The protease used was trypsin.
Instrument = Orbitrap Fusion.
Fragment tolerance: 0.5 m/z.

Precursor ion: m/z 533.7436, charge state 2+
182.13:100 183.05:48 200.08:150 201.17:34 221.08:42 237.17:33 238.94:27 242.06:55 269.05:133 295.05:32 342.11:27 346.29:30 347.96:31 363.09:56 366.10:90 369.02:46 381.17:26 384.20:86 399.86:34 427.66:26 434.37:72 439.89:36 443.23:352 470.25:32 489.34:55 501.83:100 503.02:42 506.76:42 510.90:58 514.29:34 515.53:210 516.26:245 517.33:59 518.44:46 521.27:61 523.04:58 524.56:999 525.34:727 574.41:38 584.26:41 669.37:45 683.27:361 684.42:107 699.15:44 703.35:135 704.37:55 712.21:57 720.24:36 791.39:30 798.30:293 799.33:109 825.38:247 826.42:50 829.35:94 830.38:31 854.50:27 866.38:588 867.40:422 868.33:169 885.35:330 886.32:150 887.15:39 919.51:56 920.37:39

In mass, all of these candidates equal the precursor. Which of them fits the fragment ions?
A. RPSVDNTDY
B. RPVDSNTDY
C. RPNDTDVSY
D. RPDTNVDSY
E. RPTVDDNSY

Candidate D, RPDTNVDSY.

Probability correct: 0.98
Peak labels: 524.56 p-H2O(2+), 683.27 b6, 443.23 b8(2+), 885.35 b8, 798.30 b7, 886.32 b8 13C, 269.05 y2, 799.33 b7 13C, 684.42 b6 13C, 182.13 y1, 366.10 y3-H2O, 384.20 y3, 584.26 b5, 237.17 b2-NH3, 470.25 b4